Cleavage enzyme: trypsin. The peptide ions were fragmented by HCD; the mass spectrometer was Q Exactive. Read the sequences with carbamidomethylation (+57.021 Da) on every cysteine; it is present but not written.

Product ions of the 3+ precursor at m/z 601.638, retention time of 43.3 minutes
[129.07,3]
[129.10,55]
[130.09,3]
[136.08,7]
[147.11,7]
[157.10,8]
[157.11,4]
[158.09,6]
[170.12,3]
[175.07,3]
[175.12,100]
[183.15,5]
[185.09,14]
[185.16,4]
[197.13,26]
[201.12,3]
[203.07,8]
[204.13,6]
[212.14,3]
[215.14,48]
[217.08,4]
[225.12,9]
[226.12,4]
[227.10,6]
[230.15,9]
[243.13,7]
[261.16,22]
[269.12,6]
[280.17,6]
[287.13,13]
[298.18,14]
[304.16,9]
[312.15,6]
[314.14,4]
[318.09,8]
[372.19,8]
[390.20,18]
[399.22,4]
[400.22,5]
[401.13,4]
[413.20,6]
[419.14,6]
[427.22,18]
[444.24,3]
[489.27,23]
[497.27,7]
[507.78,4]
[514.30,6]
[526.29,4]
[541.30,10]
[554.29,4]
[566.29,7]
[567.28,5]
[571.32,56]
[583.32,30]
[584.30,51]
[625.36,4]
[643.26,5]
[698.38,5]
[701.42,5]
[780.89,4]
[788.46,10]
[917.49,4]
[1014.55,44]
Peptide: ELSDDTKPESVIVEGGK [99%]
Mods: none
Intensity explained: 39%
Backbone bonds with an ion: 9 of 16
Fragment ions: [(147.11, "y1"), (204.13, "y2"), (261.16, "y3"), (390.20, "y4"), (489.27, "y5"), (701.42, "y7"), (917.49, "y9"), (1014.55, "y10"), (507.78, "y10^2"), (780.89, "y15^2"), (243.13, "b2"), (129.10, "y1-H2O"), (130.09, "y1-NH3"), (372.19, "y4-H2O"), (225.12, "b2-H2O"), (312.15, "b3-H2O"), (643.26, "b6-H2O"), (215.14, "a2"), (314.14, "int. PES"), (318.09, "int. SDD"), (399.22, "int. IVEG"), (413.20, "int. PESV"), (419.14, "int. SDDT"), (526.29, "int. PESVI"), (625.36, "int. PESVIV")]